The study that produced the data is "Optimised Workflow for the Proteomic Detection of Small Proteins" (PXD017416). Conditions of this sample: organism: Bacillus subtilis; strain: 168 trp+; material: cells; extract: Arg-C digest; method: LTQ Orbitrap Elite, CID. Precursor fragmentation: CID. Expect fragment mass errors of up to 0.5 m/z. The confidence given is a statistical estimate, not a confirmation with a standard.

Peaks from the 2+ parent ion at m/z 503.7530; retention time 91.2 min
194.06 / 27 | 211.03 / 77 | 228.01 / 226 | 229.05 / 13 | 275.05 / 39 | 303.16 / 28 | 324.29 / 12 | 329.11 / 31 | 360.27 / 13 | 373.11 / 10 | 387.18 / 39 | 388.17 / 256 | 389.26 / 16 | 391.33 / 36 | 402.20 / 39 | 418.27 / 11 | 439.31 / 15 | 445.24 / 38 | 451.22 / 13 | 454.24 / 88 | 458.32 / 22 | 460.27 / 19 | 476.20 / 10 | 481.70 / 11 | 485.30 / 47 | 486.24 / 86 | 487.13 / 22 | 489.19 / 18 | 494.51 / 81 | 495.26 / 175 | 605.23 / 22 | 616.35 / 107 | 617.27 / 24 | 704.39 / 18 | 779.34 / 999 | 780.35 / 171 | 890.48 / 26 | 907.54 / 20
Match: VQYDVVFH (high, 99%)
Molecular formula: C48H67N11O13
Calculated mass: 1005.4920 Da
Error: -0.5 ppm
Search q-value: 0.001
Measured neutral mass: 1005.491 Da
Cleavage: one end was not made by the enzyme
Order taken from the database: D4-V5, F7-H8
Labelled peaks:
| m/z | ion |
|---|---|
| 211.03 | b2-NH3 |
| 228.01 | b2 |
| 303.16 | y2 |
| 391.33 | b3 |
| 402.20 | y3 |
| 445.24 | y7-H2O++ |
| 454.24 | y7++ |
| 494.51 | p-H2O++ |
| 605.23 | b5 |
| 616.35 | y5 |
| 617.27 | y5 iso1 |
| 704.39 | b6 |
| 779.34 | y6 |
| 780.35 | y6 iso1 |
| 890.48 | y7-NH3 |